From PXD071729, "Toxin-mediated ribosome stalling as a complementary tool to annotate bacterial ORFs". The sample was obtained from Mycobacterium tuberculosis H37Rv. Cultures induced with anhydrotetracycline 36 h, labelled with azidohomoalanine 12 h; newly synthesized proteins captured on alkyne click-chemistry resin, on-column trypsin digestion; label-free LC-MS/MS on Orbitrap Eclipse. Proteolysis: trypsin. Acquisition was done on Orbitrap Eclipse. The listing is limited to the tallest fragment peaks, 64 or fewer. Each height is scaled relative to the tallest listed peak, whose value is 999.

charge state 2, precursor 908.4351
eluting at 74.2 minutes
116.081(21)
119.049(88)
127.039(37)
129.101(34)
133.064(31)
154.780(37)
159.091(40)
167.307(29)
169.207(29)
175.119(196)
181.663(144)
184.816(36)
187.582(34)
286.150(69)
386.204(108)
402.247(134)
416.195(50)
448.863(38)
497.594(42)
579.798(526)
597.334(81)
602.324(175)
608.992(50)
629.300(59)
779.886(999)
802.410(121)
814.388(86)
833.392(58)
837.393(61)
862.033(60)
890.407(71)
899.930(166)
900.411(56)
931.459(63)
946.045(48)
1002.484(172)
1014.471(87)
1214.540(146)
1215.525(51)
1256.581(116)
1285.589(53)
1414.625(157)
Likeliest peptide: AADWVDRAEAEAEVQR
Probability correct: 0.99
Theoretical neutral mass: 1814.8547 Da
Explained intensity: 72%
Backbone bonds with an ion: 10 of 15
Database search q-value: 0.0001
Organism: Mycobacterium tuberculosis
Measured neutral mass: 1814.856 Da
Fragment assignments:
m/z 175.119: y1
m/z 402.247: y3
m/z 602.324: y5
m/z 802.410: y7
m/z 931.459: y8
m/z 1002.484: y9
m/z 579.798: y10^2
m/z 779.886: y13^2
m/z 837.393: y14^2
m/z 814.388: b7
m/z 1014.471: b9
m/z 1214.540: b11
m/z 1285.589: b12
m/z 1414.625: b13
m/z 286.150: y2-NH3
m/z 1256.581: y11-NH3
m/z 899.930: precursor-NH3^2
m/z 159.091: imm W